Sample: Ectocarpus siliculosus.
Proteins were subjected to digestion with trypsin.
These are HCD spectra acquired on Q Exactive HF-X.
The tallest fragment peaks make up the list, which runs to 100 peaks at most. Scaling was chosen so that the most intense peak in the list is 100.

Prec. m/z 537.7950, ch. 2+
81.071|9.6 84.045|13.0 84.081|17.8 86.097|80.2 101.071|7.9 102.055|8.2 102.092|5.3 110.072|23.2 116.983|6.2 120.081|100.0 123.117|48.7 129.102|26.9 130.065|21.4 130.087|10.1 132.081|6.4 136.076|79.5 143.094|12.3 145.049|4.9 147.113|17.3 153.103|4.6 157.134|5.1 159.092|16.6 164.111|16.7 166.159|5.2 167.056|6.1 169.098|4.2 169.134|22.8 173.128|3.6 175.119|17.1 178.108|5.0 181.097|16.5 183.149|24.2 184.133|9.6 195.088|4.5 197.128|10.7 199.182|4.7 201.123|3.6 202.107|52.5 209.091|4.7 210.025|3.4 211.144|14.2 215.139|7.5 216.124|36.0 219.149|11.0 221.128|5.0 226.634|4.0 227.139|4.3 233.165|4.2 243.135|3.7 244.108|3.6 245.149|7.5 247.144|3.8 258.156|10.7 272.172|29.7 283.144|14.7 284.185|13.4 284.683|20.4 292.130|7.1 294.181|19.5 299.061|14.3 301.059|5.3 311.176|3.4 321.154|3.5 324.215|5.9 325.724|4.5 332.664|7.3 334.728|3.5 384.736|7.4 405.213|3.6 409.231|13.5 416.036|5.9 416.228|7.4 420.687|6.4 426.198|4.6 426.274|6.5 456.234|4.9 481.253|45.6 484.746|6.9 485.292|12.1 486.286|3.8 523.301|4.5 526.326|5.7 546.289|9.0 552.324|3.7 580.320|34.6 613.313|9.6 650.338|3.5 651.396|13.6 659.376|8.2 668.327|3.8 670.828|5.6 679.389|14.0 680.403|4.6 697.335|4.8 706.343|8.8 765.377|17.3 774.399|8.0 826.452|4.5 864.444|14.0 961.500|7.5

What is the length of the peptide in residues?
Number of residues: 9.

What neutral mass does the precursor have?
The m/z less the proton mass (1.00728), all multiplied by 2, is 1073.575 Da.

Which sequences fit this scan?
LPVDNIEFK
Match confidence: 99%

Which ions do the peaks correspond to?
- 84.045: imm. E-18
- 84.081: imm. K-17
- 86.097: imm. L/I
- 102.055: imm. E
- 120.081: imm. F
- 129.102: y1-18
- 130.087: y1-17
- 147.113: y1
- 183.149: a2
- 211.144: b2
- 294.181: y2
- 405.213: y3-18
- 426.198: int PVDN
- 481.253: y8(2+)
- 668.327: int PVDNIE
- 765.377: y6
- 864.444: y7
- 961.500: y8

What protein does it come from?
NUOI homolog, NADH dehydrogenase (Ubiquinone) subunit (NUOI, D8LDR9), residues 62 to 70.